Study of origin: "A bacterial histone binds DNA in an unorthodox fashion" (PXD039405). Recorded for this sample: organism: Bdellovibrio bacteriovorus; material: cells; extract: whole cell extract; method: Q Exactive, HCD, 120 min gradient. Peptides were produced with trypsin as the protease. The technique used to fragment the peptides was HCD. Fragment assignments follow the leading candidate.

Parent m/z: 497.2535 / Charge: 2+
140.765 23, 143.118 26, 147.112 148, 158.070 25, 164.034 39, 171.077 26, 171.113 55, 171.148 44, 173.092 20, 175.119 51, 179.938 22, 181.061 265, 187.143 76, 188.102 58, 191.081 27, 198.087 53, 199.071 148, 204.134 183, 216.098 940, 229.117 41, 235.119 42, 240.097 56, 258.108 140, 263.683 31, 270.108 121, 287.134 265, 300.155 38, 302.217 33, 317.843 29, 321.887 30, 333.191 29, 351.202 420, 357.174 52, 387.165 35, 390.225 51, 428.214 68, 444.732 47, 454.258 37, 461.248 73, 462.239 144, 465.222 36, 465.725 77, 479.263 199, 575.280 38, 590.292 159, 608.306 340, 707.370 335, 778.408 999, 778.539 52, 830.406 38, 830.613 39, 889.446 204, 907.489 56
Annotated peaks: int AV-CO 143.12, y1 147.11, int AV 171.11, a2 188.10, b2-H2O 198.09, b2-NH3 199.07, y2 204.13, b2 216.10, int VE 229.12, int EQ-H2O 240.10, int EQ 258.11, b3-NH3 270.11, b3 287.13, int AVE 300.16, y3-H2O 333.19, y3 351.20, int VEQ 357.17, int QAVE 428.21, y8-H2O 2+ 444.73, y4-H2O 461.25, y4-NH3 462.24, y4 479.26, y5-H2O 590.29, y5 608.31, y6 707.37, y7 778.41, y8-NH3 889.45
ID: SQAVEQFGK - 99%
Modifications: none | Theoretical neutral mass: 992.4927 Da | Intensity explained: 81% | Order taken from the database: S1-Q2